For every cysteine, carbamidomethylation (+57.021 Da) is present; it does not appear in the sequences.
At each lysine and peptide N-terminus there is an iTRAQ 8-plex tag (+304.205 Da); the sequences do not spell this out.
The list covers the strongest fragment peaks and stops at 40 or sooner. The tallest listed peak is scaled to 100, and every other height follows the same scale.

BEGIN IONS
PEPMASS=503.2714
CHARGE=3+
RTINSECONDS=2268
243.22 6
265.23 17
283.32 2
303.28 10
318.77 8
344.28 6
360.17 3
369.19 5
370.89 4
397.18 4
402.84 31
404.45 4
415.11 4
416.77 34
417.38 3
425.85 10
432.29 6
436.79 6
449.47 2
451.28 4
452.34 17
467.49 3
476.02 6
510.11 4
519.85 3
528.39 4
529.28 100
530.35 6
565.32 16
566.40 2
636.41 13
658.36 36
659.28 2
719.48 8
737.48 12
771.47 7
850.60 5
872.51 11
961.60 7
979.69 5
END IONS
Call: M(+15.99)LATLEPEQR
Confidence in the match: 99%
Mods: oxidation on M1 | Formula: C57[13C]7H110N17[15N]O21S | Theoretical neutral mass: 1506.8019 Da | Mass error: -6.3 ppm | Matched intensity: 77% | Backbone bonds with an ion: 8 of 9 | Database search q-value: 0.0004 | Order taken from the database: Q9-R10
Peaks accounted for: 265.23: y(4)^2, 303.28: y(2), 416.77: b(5)-H2O^2, 425.85: b(5)^2, 432.29: y(3), 436.79: y(7)^2, 452.34: b(1), 519.85: y(9)-H2O^2, 529.28: y(4), 530.35: y(4) isotope, 565.32: b(2), 566.40: b(2) isotope, 636.41: b(3), 658.36: y(5), 659.28: y(5) isotope, 719.48: b(4)-H2O, 737.48: b(4), 771.47: y(6), 850.60: b(5), 872.51: y(7), 961.60: b(6)-H2O, 979.69: b(6)

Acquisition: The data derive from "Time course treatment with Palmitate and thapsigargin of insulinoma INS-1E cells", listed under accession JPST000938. The sample was taken from Rattus rattus. The sample: material: INS-1E insulinoma cells; strain: INS-1E. Enzyme: trypsin. Instrument: LTQ Orbitrap Velos, CID. Low-resolution MS/MS; allow 0.5 m/z on fragment masses.